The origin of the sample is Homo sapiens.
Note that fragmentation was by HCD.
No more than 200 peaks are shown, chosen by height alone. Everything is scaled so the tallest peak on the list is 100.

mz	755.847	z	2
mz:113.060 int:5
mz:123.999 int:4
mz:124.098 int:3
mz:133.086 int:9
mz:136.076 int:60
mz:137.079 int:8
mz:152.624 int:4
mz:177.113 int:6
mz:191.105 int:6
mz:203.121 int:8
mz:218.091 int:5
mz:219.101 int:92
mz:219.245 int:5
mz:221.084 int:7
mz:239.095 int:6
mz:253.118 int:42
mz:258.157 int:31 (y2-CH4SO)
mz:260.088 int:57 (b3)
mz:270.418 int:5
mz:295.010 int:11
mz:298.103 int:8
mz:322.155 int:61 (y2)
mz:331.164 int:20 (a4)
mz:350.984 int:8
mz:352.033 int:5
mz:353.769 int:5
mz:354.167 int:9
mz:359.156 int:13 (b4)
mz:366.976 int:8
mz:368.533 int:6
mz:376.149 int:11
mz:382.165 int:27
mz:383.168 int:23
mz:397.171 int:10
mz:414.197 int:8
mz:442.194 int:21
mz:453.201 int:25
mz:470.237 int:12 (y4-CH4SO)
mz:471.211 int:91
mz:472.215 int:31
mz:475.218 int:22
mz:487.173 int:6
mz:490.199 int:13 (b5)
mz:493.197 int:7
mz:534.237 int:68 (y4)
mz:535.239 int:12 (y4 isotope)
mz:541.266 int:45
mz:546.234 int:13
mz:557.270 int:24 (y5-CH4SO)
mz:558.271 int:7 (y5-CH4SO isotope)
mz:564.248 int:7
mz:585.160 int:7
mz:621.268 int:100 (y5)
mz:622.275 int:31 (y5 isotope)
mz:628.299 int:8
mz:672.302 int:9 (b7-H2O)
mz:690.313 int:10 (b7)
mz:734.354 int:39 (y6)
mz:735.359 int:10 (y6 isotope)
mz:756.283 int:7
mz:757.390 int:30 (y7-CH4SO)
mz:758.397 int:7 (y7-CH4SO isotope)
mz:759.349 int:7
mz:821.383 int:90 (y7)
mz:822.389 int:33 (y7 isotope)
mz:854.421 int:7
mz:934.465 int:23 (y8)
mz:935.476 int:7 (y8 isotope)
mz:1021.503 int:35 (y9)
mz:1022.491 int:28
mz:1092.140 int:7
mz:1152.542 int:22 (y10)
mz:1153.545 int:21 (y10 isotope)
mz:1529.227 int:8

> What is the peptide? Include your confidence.
SGDVMSLSLSPDM[Oxidation]R
Estimated confidence: 99%

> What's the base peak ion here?
The ion observed at m/z 621.268 is y5. It represents the last 5 residues (SPDMR), charge 1+.

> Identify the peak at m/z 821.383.
The ion y7 accounts for m/z 821.383: the last 7 residues (SLSPDMR), charge 1+.